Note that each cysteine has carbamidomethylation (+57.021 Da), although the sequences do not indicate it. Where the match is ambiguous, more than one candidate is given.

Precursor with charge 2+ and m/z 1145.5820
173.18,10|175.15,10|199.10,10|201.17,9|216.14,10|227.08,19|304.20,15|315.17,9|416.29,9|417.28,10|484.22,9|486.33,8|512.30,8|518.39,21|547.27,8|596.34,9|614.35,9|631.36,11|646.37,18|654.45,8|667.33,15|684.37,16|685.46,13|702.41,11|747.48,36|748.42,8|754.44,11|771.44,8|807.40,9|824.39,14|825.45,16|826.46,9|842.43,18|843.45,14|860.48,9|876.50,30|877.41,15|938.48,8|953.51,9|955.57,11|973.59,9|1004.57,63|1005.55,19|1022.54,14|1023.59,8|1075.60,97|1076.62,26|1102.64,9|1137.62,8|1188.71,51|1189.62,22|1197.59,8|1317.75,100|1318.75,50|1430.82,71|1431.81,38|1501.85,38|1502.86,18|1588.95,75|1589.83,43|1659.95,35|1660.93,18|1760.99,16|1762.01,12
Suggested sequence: SLNTNTASAIELAQETQTIER
Match confidence: high
Alternatives: nothing close
Modifications: none; Molecular formula: C94H160N28O38; Monoisotopic mass: 2289.1448 Da; Mass error: +2.0 ppm; Explained intensity: 83%; Backbone bonds with an ion: 19 of 20; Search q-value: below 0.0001; Source protein: Phosphate transport regulator (Nmar_1038, A9A3K2); Organism: Nitrosopumilus maritimus; Neutral mass: 2289.149 Da; Residues whose order the peaks leave open: S1-L2
Peak identities:
175.15	y1
304.20	y2
417.28	y3
518.39	y4
646.37	y5
747.48	y6
876.50	y7
1004.57	y8
1075.60	y9
1188.71	y10
1317.75	y11
1430.82	y12
1501.85	y13
1588.95	y14
1659.95	y15
1760.99	y16
201.17	b2
315.17	b3
416.29	b4
631.36	b6
702.41	b7
860.48	b9
973.59	b10
1102.64	b11
512.30	b5-H2O
614.35	b6-NH3
684.37	b7-H2O
771.44	b8-H2O
842.43	b9-H2O
955.57	b10-H2O
1197.59	b12-H2O
173.18	a2
748.42	y6 isotope
877.41	y7 isotope
1005.55	y8 isotope
1076.62	y9 isotope
1189.62	y10 isotope
1318.75	y11 isotope
1431.81	y12 isotope
1502.86	y13 isotope
1589.83	y14 isotope
1660.93	y15 isotope
1762.01	y16 isotope

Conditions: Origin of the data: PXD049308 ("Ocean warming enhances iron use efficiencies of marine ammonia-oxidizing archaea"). The specimen is from Nitrosopumilus maritimus SCM1. Experimental condition: strain: SCM1; material: whole cells; medium: trace metal clean medium with 1 mM ammonia. The proteins were cleaved with trypsin. Measured on Orbitrap Fusion. Expect fragment mass errors of up to 0.5 m/z.